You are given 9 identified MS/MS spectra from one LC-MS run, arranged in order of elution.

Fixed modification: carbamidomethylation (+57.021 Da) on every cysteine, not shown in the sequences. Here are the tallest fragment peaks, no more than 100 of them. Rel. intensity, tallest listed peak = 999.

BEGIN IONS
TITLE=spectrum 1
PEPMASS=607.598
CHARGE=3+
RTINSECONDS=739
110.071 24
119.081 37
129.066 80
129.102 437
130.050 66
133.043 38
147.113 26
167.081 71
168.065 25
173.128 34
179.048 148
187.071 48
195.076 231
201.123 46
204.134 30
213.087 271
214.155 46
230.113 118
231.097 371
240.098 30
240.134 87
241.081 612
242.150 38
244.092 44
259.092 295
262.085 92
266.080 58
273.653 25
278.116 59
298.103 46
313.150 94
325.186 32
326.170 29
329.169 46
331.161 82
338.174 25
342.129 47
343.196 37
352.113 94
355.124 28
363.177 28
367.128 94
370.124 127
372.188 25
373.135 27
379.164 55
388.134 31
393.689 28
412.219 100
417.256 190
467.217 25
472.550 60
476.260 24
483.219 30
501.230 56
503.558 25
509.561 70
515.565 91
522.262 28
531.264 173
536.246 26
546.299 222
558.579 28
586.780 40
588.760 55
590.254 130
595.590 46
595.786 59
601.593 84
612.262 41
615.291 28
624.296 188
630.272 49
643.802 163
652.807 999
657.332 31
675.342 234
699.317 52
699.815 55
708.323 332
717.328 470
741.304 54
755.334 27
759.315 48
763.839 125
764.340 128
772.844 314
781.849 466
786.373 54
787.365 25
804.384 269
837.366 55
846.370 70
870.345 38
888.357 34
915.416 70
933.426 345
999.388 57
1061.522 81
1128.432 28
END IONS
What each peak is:
* 129.102 = y1-H2O
* 147.113 = y1
* 187.071 = int. EG
* 204.134 = y2
* 231.097 = a2
* 241.081 = b2-H2O
* 244.092 = int. EGG
* 259.092 = b2
* 273.653 = y5++
* 329.169 = y6-H2O++
* 338.174 = y6++
* 370.124 = b3-H2O
* 372.188 = int. GGEK
* 373.135 = int. EEGG
* 388.134 = b3
* 393.689 = y7-H2O++
* 417.256 = y4
* 467.217 = y8++
* 522.262 = y9-H2O++
* 531.264 = y9++
* 546.299 = y5
* 586.780 = y10-H2O++
* 595.786 = y10++
* 601.593 = p-H2O+++
* 615.291 = y11-H2O++
* 624.296 = y11++
* 643.802 = y12-H2O++
* 652.807 = y12++
* 657.332 = y6-H2O
* 675.342 = y6
* 708.323 = y13-H2O++
* 717.328 = y13++
* 772.844 = y14-H2O++
* 781.849 = y14++
* 786.373 = y7-H2O
* 804.384 = y7
* 837.366 = y15-H2O++
* 846.370 = y15++
* 870.345 = b8-H2O
* 888.357 = b8
* 915.416 = y8-H2O
* 933.426 = y8
* 999.388 = b9-H2O
* 1061.522 = y9
* 1128.432 = b10-H2O
Peptide matches:
  EEEEGGEKEEEEGRGK 99%
Formula: C71H113N21O35
Monoisotopic mass: 1819.7708 Da
Protein's organism: Bos taurus
Order not shown by the fragments: G13-R14

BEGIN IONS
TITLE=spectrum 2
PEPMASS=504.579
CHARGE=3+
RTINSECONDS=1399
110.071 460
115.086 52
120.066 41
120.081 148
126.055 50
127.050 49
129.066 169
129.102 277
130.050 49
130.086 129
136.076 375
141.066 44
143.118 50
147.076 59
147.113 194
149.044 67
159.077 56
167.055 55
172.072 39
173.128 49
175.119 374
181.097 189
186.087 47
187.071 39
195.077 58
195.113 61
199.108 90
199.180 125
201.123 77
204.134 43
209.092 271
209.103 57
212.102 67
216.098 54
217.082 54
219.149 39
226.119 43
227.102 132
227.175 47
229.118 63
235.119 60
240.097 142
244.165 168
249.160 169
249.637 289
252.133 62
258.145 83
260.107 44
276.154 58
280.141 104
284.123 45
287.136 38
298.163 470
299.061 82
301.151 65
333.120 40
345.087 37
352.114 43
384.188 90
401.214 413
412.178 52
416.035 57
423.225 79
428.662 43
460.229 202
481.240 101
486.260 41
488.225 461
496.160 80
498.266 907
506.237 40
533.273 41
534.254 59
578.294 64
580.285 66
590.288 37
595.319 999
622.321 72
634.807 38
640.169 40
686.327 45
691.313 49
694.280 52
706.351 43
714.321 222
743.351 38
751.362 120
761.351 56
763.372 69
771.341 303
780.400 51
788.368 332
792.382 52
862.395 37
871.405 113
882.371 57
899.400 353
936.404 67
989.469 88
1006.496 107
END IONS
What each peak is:
* 110.071 = imm(H)
* 159.077 = int. EG-CO
* 175.119 = y1
* 186.087 = int. GQ
* 187.071 = int. EG
* 195.113 = int. PP
* 199.108 = a2
* 209.092 = b2-H2O
* 209.103 = int. AH
* 226.119 = int. QP
* 227.102 = b2
* 235.119 = int. HP
* 249.637 = y4++
* 280.141 = int. AAH
* 284.123 = int. PEG
* 287.136 = y2-NH3
* 298.163 = y5++
* 384.188 = y3-NH3
* 401.214 = y3
* 481.240 = y4-NH3
* 488.225 = b5-H2O
* 498.266 = y4
* 506.237 = b5
* 578.294 = y5-NH3
* 595.319 = y5
* 634.807 = y12-NH3++
* 706.351 = y6-NH3
* 714.321 = b7-H2O
* 763.372 = y7-NH3
* 771.341 = b8-H2O
* 780.400 = y7
* 899.400 = b9-H2O
* 989.469 = y9-NH3
* 1006.496 = y9
Peptide matches:
  EPAAHPEGQPPPER 99%
Formula: C65H98N20O22
Monoisotopic mass: 1510.7165 Da
Protein's organism: Bos taurus
Order not shown by the fragments: E1-P2, A3-H5, P6-E7, G8-Q9, P12-E13

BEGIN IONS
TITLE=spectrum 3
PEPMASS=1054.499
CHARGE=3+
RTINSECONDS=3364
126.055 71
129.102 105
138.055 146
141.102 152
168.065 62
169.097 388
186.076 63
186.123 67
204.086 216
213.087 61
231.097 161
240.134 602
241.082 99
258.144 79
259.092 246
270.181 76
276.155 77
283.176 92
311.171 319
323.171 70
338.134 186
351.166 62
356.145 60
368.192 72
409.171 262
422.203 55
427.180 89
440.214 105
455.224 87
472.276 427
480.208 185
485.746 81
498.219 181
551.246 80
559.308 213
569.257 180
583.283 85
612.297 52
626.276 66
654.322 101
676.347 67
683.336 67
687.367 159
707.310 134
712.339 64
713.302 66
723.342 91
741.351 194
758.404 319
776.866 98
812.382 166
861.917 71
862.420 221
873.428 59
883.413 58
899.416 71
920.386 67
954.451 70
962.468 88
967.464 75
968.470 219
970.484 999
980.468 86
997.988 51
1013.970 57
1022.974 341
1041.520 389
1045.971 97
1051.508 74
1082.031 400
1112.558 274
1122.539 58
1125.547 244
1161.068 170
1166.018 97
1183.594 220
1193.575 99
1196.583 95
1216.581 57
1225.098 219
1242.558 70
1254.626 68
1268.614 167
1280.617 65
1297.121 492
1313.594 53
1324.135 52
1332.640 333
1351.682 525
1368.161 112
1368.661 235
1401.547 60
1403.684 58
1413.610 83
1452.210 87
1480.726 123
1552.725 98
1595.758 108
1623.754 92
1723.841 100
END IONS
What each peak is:
* 129.102 = y1-H2O
* 141.102 = int. PA-CO
* 169.097 = int. PA
* 213.087 = int. PD
* 231.097 = a2
* 240.134 = int. PAA
* 241.082 = b2-H2O
* 258.144 = y2-H2O
* 259.092 = b2
* 276.155 = y2
* 311.171 = int. PAAA
* 338.134 = b3-H2O
* 356.145 = b3
* 368.192 = int. PAAAG
* 409.171 = b4-H2O
* 427.180 = b4
* 440.214 = int. PAAAE
* 455.224 = int. PAAAGS
* 472.276 = y4
* 480.208 = b5-H2O
* 485.746 = y10++
* 498.219 = b5
* 551.246 = b6-H2O
* 559.308 = y5
* 569.257 = b6
* 626.276 = b7
* 676.347 = y15++
* 687.367 = y7
* 758.404 = y8
* 862.420 = y18++
* 873.428 = y9
* 962.468 = y20++
* 968.470 = y33+++
* 970.484 = y10
* 997.988 = y21++
* 1041.520 = y11
* 1082.031 = y23++
* 1112.558 = y12
* 1125.547 = y24++
* 1161.068 = y25++
* 1183.594 = y13
* 1196.583 = y26++
* 1216.581 = y27-NH3++
* 1225.098 = y27++
* 1254.626 = y14
* 1268.614 = y28++
* 1297.121 = y29++
* 1324.135 = y30-NH3++
* 1332.640 = y30++
* 1351.682 = y15
* 1368.161 = y31++
* 1368.661 = y31++ isotope
* 1403.684 = y32++
* 1452.210 = y33++
* 1480.726 = y16
* 1595.758 = y17
* 1723.841 = y18
Peptide matches:
  EEPAAAGSGAASPAAAEKDEPAAAAPDAGASPVEK 99%
Formula: C132H209N37O53
Monoisotopic mass: 3160.4796 Da
Protein's organism: Bos taurus
Order not shown by the fragments: P13-A14, A16-E17, G29-A30, P32-V33, E34-K35

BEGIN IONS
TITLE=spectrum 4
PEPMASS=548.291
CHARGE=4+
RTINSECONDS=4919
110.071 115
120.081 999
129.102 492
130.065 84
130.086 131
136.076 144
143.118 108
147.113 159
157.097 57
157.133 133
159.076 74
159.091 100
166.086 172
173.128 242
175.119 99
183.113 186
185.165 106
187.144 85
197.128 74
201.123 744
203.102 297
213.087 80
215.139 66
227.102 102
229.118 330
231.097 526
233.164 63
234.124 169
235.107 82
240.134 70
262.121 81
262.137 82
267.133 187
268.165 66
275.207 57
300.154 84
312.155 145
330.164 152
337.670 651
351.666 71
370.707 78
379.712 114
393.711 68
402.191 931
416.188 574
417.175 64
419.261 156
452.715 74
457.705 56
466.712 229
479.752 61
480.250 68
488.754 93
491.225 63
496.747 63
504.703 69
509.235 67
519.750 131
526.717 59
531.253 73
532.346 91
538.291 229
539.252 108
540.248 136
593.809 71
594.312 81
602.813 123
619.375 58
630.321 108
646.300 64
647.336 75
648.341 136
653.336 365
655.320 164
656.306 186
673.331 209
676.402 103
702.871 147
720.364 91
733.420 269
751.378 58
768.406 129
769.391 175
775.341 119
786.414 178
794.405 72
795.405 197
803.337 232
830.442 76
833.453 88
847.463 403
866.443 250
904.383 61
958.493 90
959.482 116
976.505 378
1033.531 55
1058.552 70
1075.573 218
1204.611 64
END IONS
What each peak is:
* 120.081 = b2-H2O++
* 129.102 = y1-H2O
* 130.086 = y1-NH3
* 147.113 = y1
* 240.134 = b2-NH3
* 275.207 = y2
* 312.155 = int. VTE-H2O
* 330.164 = int. VTE
* 393.711 = b7++
* 417.175 = int. GPDF
* 419.261 = y4
* 479.752 = y10-H2O++
* 480.250 = y10-H2O++ isotope
* 488.754 = y10++
* 509.235 = b5-NH3
* 532.346 = y5
* 538.291 = y11++
* 593.809 = y12-H2O++
* 594.312 = y12-H2O++ isotope
* 602.813 = y12++
* 619.375 = y6
* 653.336 = y13++
* 655.320 = b6-H2O
* 656.306 = b6-NH3
* 673.331 = b6
* 676.402 = y7
* 702.871 = y14++
* 720.364 = b13-H2O++
* 733.420 = y8
* 768.406 = b7-H2O
* 769.391 = b7-NH3
* 786.414 = b7
* 830.442 = y9-NH3
* 847.463 = y9
* 958.493 = y10-H2O
* 959.482 = y10-NH3
* 976.505 = y10
* 1058.552 = y11-NH3
* 1075.573 = y11
* 1204.611 = y12
Peptide matches:
  QKGPDFLVTEVENGGSLGSKK 99%
Formula: C95H156N26O33
Monoisotopic mass: 2189.1328 Da
Order not shown by the fragments: Q1-F6, G18-S19

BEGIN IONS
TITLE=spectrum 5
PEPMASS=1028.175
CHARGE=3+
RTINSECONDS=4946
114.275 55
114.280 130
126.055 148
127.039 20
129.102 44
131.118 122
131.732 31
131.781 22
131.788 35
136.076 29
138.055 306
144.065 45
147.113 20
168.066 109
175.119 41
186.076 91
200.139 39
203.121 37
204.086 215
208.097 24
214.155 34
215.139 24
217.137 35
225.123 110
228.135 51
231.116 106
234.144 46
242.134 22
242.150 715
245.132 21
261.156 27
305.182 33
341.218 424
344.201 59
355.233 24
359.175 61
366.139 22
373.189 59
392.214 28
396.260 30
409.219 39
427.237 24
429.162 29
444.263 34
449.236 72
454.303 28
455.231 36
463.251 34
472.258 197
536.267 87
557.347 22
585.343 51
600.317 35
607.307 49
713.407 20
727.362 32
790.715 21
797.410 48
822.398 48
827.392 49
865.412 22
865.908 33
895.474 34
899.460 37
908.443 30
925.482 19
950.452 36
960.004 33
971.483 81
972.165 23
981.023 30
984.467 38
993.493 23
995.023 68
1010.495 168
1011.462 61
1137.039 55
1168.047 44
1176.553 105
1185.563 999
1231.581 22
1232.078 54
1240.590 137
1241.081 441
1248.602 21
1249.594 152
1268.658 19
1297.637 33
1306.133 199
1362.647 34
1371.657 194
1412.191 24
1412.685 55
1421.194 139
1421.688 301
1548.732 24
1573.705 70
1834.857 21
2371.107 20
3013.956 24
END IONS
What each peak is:
* 129.102 = y1-H2O
* 147.113 = y1
* 200.139 = int. QV-CO
* 203.121 = int. VM-CO
* 214.155 = a2
* 217.137 = int. MI-CO
* 225.123 = y5++
* 228.135 = int. QV
* 231.116 = int. VM
* 234.144 = y2
* 242.150 = b2
* 245.132 = int. MI
* 305.182 = y3
* 341.218 = b3
* 344.201 = int. VMI
* 359.175 = y8-H2O++
* 373.189 = int. MIQ
* 392.214 = y4
* 429.162 = int. PSED
* 444.263 = a4
* 449.236 = y5
* 455.231 = b4-NH3
* 472.258 = b4
* 536.267 = y6
* 557.347 = a5
* 585.343 = b5
* 607.307 = y7
* 713.407 = b6
* 822.398 = y9
* 865.412 = y17++
* 865.908 = y17++ isotope
* 925.482 = b16++
* 950.452 = y10
* 971.483 = y19++
* 1137.039 = y22++
* 1176.553 = y12
* 1185.563 = y23++
* 1240.590 = y24-H2O++
* 1241.081 = y24-NH3++
* 1249.594 = y24++
* 1297.637 = y25-NH3++
* 1306.133 = y25++
* 1362.647 = y26-H2O++
* 1371.657 = y26++
* 1412.191 = y27-H2O++
* 1412.685 = y27-NH3++
* 1421.194 = y27++
* 1421.688 = y27++ isotope
* 1573.705 = y16
Peptide matches:
  IQVMIQPSEDIVRPENGPEQSQASGSASK 99%
Formula: C128H212N38O48S
Monoisotopic mass: 3081.5037 Da
Protein's organism: Bos taurus
Order not shown by the fragments: I1-Q2, S8-D10, I11-V12, P14-N16, P18-E19, S21-Q22

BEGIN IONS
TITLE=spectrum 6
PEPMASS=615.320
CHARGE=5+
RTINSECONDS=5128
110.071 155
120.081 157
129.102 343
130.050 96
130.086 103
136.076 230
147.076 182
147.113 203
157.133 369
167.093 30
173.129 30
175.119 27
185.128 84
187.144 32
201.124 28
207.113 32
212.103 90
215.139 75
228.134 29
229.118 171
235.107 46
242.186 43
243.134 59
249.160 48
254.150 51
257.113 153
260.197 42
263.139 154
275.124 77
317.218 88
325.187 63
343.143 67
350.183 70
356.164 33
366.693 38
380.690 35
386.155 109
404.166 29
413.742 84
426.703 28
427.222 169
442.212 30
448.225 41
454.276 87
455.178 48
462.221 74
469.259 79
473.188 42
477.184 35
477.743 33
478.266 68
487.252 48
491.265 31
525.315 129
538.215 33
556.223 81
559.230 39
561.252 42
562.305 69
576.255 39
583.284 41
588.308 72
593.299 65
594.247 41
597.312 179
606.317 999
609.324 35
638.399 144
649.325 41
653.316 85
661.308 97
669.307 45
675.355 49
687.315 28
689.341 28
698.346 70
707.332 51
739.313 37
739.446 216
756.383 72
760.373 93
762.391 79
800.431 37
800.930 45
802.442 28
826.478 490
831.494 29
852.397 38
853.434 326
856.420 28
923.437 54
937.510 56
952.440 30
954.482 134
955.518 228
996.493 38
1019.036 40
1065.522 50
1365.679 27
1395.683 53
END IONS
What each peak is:
* 110.071 = imm(H)
* 129.102 = y1-H2O
* 130.086 = y1-NH3
* 136.076 = imm(Y)
* 147.113 = y1
* 157.133 = a2
* 185.128 = b2
* 242.186 = y2-H2O
* 254.150 = b3-H2O
* 260.197 = y2
* 343.143 = int. PNM
* 350.183 = y6++
* 380.690 = b7++
* 427.222 = y8++
* 442.212 = int. PNMV
* 462.221 = b8++
* 477.184 = int. SDHH
* 477.743 = y9++
* 491.265 = y4
* 562.305 = y5
* 583.284 = b10++
* 594.247 = int. PGHACA
* 653.316 = b12-H2O++
* 661.308 = b6
* 689.341 = y13-H2O++
* 698.346 = y13++
* 756.383 = y7
* 760.373 = b7
* 762.391 = y14++
* 853.434 = y8
* 923.437 = b8
* 954.482 = y9
* 1019.036 = y19++
* 1395.683 = y13
Peptide matches:
  ALSDHHVYLEGTLLKPNMVTPGHACAIK 99%
Formula: C136H218N38O39S2
Monoisotopic mass: 3071.5685 Da
Protein's organism: Bos taurus
Order not shown by the fragments: A1-L2, S3-H6, G11-L14, P16-V19, C25-A26

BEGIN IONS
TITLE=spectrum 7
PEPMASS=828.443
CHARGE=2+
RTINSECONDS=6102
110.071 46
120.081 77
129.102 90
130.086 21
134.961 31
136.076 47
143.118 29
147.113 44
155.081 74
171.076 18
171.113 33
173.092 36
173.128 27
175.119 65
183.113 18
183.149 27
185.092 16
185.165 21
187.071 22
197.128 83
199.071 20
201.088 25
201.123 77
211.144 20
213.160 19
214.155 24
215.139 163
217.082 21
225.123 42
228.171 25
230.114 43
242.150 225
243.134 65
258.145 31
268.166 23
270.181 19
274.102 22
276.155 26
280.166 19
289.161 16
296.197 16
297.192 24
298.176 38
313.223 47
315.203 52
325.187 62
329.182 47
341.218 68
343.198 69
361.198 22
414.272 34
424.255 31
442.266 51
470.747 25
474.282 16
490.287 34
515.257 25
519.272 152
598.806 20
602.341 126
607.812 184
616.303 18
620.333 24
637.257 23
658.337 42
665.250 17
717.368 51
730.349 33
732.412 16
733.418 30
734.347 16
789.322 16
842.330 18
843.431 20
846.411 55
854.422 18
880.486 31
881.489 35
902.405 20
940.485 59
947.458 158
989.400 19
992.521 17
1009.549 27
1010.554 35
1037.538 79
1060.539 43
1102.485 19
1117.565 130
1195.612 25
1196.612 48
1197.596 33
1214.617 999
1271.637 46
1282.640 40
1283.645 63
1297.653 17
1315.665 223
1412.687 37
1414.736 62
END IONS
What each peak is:
* 143.118 = int. GI-CO
* 155.081 = int. PG
* 171.113 = int. GI
* 173.128 = int. VT-CO
* 175.119 = y1
* 183.113 = int. VT-H2O
* 185.165 = int. IV-CO
* 197.128 = int. LT-H2O
* 201.123 = int. VT
* 213.160 = int. IV
* 214.155 = a3
* 215.139 = int. LT
* 242.150 = b3
* 268.166 = int. PGL
* 270.181 = int. GIV
* 280.166 = int. VTP-H2O
* 298.176 = int. VTP
* 313.223 = a4
* 341.218 = b4
* 361.198 = y2
* 414.272 = a5
* 424.255 = b5-H2O
* 442.266 = b5
* 474.282 = y3
* 598.806 = y10-H2O++
* 602.341 = y4
* 607.812 = y10++
* 658.337 = y11++
* 717.368 = y5
* 846.411 = y6
* 947.458 = y7
* 1060.539 = y8
* 1117.565 = y9
* 1196.612 = y10-H2O
* 1197.596 = y10-NH3
* 1214.617 = y10
* 1297.653 = y11-H2O
* 1315.665 = y11
* 1414.736 = y12
Peptide matches:
  AGIVTPGLTEDQLWR 99%
Formula: C74H118N20O23
Monoisotopic mass: 1654.8679 Da
Protein's organism: Bos taurus
Order not shown by the fragments: A1-I3

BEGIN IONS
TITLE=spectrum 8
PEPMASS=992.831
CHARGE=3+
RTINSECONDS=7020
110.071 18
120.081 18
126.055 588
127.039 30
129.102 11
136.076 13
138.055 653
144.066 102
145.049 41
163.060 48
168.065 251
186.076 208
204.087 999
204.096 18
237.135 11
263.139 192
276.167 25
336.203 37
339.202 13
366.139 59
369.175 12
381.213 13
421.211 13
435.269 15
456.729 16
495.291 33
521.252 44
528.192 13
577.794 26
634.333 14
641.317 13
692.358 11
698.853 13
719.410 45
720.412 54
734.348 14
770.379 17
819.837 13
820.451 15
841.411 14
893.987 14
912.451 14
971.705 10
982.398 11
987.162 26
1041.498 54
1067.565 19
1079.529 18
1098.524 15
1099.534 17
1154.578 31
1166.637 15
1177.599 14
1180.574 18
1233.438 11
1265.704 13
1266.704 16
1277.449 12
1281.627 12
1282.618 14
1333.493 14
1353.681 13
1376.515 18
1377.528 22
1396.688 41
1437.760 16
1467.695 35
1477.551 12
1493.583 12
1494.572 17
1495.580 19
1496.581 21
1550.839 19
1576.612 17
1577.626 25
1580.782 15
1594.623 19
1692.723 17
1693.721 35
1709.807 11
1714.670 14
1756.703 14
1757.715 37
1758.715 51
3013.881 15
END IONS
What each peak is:
* 276.167 = y2
* 421.211 = b8++
* 456.729 = b9++
* 521.252 = b10++
* 577.794 = b11++
* 634.333 = b12++
* 641.317 = y12++
* 692.358 = y6
* 698.853 = b13++
* 734.348 = y14++
* 770.379 = b7
* 820.451 = y7
* 841.411 = b8
* 912.451 = b9
* 987.162 = p-NH3+++
* 1041.498 = b10
* 1079.529 = y10
* 1154.578 = b11
* 1180.574 = y11
* 1281.627 = y12
* 1396.688 = b13
* 1467.695 = y14
* 1580.782 = y15
* 1709.807 = y16
Peptide matches:
  AREDAQVAAEILEIADTTSGDKSSLETR 90%
Formula: C122H206N36O50
Monoisotopic mass: 2975.4684 Da
Protein's organism: Bos taurus
Order not shown by the fragments: A1-V7, A15-D16, S19-D21, S23-E26, T27-R28

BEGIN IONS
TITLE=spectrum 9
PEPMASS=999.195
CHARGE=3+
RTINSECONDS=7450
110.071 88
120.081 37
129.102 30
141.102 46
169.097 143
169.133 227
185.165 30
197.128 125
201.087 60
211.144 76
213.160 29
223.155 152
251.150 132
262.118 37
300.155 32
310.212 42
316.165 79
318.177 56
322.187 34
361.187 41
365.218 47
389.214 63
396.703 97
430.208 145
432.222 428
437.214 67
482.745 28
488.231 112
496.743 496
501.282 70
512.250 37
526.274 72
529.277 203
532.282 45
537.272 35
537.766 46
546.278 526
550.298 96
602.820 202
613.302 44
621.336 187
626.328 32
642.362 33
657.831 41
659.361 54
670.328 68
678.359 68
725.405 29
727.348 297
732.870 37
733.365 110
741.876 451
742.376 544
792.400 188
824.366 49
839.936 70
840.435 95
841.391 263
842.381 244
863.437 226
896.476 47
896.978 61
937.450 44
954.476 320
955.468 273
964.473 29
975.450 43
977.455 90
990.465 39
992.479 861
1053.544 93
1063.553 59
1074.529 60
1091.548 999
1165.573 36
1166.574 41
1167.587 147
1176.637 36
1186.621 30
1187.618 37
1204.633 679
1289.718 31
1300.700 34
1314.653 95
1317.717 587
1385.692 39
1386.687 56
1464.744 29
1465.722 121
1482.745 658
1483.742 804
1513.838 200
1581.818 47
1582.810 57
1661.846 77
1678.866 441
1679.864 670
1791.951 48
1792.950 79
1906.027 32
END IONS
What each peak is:
* 110.071 = imm(H)
* 120.081 = imm(F)
* 129.102 = y1-H2O
* 141.102 = int. PA-CO
* 169.097 = int. PA
* 169.133 = int. PV-CO
* 185.165 = int. VI-CO
* 197.128 = int. PV
* 201.087 = int. AE
* 211.144 = int. LP
* 213.160 = int. VI
* 223.155 = a2
* 251.150 = b2
* 262.118 = int. FN
* 300.155 = int. IAD
* 310.212 = int. LPV
* 316.165 = int. PAF
* 318.177 = y3
* 322.187 = b3
* 361.187 = int. FNV
* 365.218 = int. PVPA
* 389.214 = y4
* 396.703 = b8++
* 430.208 = int. PAFN
* 432.222 = b9++
* 437.214 = b4
* 488.231 = b10-NH3++
* 496.743 = b10++
* 526.274 = y5
* 529.277 = int. PAFNV
* 537.272 = b11-H2O++
* 537.766 = b11-NH3++
* 546.278 = b11++
* 550.298 = b5
* 602.820 = b12++
* 613.302 = y6
* 621.336 = b6
* 626.328 = int. PVPAFN
* 642.362 = int. PAFNVI
* 657.831 = y13++
* 659.361 = b13++
* 670.328 = y7
* 678.359 = b7
* 727.348 = y8
* 732.870 = y15-H2O++
* 733.365 = y15-NH3++
* 741.876 = y15++
* 742.376 = y15++ isotope
* 792.400 = b8
* 824.366 = y9-NH3
* 839.936 = y17++
* 840.435 = y17++ isotope
* 841.391 = y9
* 863.437 = b9
* 896.476 = y18++
* 896.978 = y18++ isotope
* 937.450 = y10-NH3
* 954.476 = y10
* 975.450 = b10-NH3
* 992.479 = b10
* 1053.544 = y11
* 1063.553 = a11
* 1074.529 = b11-NH3
* 1091.548 = b11
* 1167.587 = y12
* 1176.637 = a12
* 1186.621 = b12-H2O
* 1187.618 = b12-H2O isotope
* 1204.633 = b12
* 1289.718 = a13
* 1300.700 = b13-NH3
* 1314.653 = y13
* 1317.717 = b13
* 1385.692 = y14
* 1386.687 = y14 isotope
* 1464.744 = y15-H2O
* 1465.722 = y15-NH3
* 1482.745 = y15
* 1483.742 = y15 isotope
* 1513.838 = b15
* 1581.818 = y16
* 1582.810 = y16 isotope
* 1661.846 = y17-NH3
* 1678.866 = y17
* 1679.864 = y17 isotope
* 1791.951 = y18
* 1792.950 = y18 isotope
Peptide matches:
  HIADLAGNAEVILPVPAFNVINGGSHAGNK 99%
Formula: C133H211N39O40
Monoisotopic mass: 2994.5676 Da
Protein's organism: Bos taurus
Order not shown by the fragments: H1-I2, G28-K30

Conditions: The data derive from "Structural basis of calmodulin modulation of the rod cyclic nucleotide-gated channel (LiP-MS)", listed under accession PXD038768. This one is from Bos taurus. Experimental condition: material: rod outer segment membranes. The peptides result from digestion with trypsin. Spectra from Orbitrap Exploris 480, fragmentation method HCD.